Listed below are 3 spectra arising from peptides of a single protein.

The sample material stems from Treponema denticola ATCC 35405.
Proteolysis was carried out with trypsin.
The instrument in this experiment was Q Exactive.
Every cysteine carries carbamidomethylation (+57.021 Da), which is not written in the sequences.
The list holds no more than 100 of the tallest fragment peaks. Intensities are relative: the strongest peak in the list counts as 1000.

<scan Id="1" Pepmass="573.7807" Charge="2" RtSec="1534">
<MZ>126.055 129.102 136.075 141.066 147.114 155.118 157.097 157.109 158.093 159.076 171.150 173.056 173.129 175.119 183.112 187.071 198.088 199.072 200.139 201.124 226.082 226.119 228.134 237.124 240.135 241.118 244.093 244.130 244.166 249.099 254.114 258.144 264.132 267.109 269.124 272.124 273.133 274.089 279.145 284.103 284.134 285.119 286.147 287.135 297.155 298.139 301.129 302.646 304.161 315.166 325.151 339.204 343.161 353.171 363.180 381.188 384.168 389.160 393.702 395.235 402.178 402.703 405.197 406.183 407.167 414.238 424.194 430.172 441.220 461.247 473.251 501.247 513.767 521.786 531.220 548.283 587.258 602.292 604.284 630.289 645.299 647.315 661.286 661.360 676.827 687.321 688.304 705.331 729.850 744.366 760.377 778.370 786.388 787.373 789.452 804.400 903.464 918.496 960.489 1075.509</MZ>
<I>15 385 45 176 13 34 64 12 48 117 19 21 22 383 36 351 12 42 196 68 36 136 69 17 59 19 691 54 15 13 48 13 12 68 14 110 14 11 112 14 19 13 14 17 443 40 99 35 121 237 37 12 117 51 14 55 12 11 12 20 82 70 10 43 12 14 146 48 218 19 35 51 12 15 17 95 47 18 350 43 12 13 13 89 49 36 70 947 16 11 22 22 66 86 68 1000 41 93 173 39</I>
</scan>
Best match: ADGVVTYHER
P(correct): 0.99
Explained peaks:
* 129.102 = internal GV-CO
* 136.075 = Y immonium
* 157.097 = internal GV
* 157.109 = y1-H2O
* 158.093 = y1-NH3
* 159.076 = a2
* 173.056 = internal DG
* 173.129 = internal VT-CO
* 175.119 = y1
* 183.112 = internal VT-H2O
* 187.071 = b2
* 201.124 = internal VT
* 226.082 = b3-H2O
* 244.093 = b3
* 249.099 = internal HE-H2O
* 267.109 = internal HE
* 272.124 = internal DGV
* 273.133 = internal YH-CO
* 287.135 = y2-NH3
* 301.129 = internal YH
* 304.161 = y2
* 315.166 = a4
* 325.151 = b4-H2O
* 343.161 = b4
* 353.171 = y5++
* 384.168 = internal TYH-H2O
* 393.702 = y6-H2O++
* 402.178 = internal TYH
* 402.703 = y6++
* 424.194 = y3-NH3
* 430.172 = internal YHE
* 441.220 = y3
* 501.247 = internal VTYH
* 531.220 = internal TYHE
* 587.258 = y4-NH3
* 604.284 = y4
* 687.321 = y5-H2O
* 688.304 = y5-NH3
* 705.331 = y5
* 786.388 = y6-H2O
* 787.373 = y6-NH3
* 804.400 = y6
* 903.464 = y7
* 960.489 = y8
* 1075.509 = y9
Another precursor seems to contribute: NIEKLSSAQR/2 at m/z 573.32, with b2 228.134, y4 461.247, y5 548.283, y6 661.360, y7 789.452, y8 918.496

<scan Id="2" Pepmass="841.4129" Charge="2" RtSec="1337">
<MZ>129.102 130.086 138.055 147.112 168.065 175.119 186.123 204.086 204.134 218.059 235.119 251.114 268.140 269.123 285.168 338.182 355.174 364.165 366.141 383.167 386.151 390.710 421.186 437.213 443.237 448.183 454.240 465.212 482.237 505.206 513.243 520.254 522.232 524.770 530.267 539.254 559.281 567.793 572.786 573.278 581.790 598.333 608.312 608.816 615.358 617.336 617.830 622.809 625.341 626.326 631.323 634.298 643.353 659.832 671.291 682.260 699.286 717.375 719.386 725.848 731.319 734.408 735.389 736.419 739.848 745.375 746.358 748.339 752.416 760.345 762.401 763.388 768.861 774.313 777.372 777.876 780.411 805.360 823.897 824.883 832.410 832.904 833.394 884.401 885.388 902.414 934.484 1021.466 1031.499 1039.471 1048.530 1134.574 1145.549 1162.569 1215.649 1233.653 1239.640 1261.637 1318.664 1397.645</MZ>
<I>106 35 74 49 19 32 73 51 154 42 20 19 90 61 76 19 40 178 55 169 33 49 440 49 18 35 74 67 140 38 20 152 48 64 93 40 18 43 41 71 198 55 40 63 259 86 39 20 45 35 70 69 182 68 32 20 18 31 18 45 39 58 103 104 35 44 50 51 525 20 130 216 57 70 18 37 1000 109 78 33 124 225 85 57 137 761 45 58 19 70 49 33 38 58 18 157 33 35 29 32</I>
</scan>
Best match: QRGTSIHPGNNVGCGK
P(correct): 0.99
Explained peaks:
* 129.102 = y1-H2O
* 130.086 = y1-NH3
* 147.112 = y1
* 186.123 = y2-H2O
* 204.134 = y2
* 218.059 = internal GC
* 235.119 = internal HP
* 268.140 = b2-NH3
* 269.123 = internal PGN
* 285.168 = b2
* 338.182 = internal SIH
* 364.165 = y3
* 383.167 = internal PGNN
* 421.186 = y4
* 443.237 = b4
* 482.237 = internal PGNNV
* 513.243 = b5-NH3
* 520.254 = y5
* 524.770 = b10++
* 530.267 = b5
* 539.254 = internal PGNNVG
* 572.786 = b11-H2O++
* 573.278 = b11-NH3++
* 581.790 = b11++
* 615.358 = a6
* 622.809 = b12-NH3++
* 625.341 = b6-H2O
* 626.326 = b6-NH3
* 631.323 = b12++
* 634.298 = y6
* 643.353 = b6
* 659.832 = b13++
* 731.319 = y7-NH3
* 739.848 = b14++
* 748.339 = y7
* 752.416 = a7
* 762.401 = b7-H2O
* 763.388 = b7-NH3
* 780.411 = b7
* 805.360 = y8
* 832.410 = prec-H2O++
* 832.904 = prec-NH3++
* 885.388 = y9-NH3
* 902.414 = y9
* 934.484 = b9
* 1031.499 = b10-NH3
* 1039.471 = y10
* 1048.530 = b10
* 1134.574 = a11
* 1145.549 = b11-NH3
* 1162.569 = b11
* 1261.637 = b12
* 1318.664 = b13
* 1397.645 = y14

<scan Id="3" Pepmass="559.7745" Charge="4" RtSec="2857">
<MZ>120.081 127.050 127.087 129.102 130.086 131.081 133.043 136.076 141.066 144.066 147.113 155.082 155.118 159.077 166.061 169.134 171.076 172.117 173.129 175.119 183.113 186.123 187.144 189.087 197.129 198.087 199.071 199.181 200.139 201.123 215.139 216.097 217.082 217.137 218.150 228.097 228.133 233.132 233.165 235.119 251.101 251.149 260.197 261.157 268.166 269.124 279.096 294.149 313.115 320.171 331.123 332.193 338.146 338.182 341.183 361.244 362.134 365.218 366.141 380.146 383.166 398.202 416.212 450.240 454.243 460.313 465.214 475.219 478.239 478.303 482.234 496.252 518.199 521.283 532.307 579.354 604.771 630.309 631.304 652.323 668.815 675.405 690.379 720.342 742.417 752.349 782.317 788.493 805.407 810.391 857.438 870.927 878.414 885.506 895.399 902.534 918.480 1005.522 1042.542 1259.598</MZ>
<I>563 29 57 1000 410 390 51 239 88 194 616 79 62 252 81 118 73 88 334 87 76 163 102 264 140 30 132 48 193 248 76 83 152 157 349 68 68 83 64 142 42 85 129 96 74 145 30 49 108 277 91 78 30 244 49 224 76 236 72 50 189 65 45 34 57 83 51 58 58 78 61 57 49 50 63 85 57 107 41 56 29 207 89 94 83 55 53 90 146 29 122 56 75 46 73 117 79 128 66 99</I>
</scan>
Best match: GTSIHPGNNVGCGKDYTLFAK
P(correct): 0.99
Explained peaks:
* 120.081 = F immonium
* 129.102 = y1-H2O
* 130.086 = y1-NH3
* 131.081 = a2
* 133.043 = C(cam) immonium
* 136.076 = Y immonium
* 141.066 = b2-H2O
* 147.113 = y1
* 159.077 = b2
* 183.113 = y3++
* 200.139 = y2-H2O
* 201.123 = y2-NH3
* 218.150 = y2
* 228.097 = b3-H2O
* 269.124 = internal PGN
* 320.171 = internal SIH-H2O
* 338.182 = internal SIH
* 341.183 = b4-H2O
* 362.134 = internal DYT-H2O
* 365.218 = y3
* 380.146 = internal DYT
* 383.166 = internal PGNN
* 478.239 = b5-H2O
* 478.303 = y4
* 482.234 = internal PGNNV
* 496.252 = b5
* 579.354 = y5
* 630.309 = y11++
* 742.417 = y6
* 857.438 = y7
* 870.927 = y16++
* 878.414 = b9

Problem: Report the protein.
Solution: Large ribosomal subunit protein bL27 (rpmA, Q73LW3).

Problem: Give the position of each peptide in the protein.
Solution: QRGTSIHPGNNVGCGK (40-55), GTSIHPGNNVGCGKDYTLFAK (42-62), ADGVVTYHER (63-72).

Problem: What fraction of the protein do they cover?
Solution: 33 of 83 residues (40%).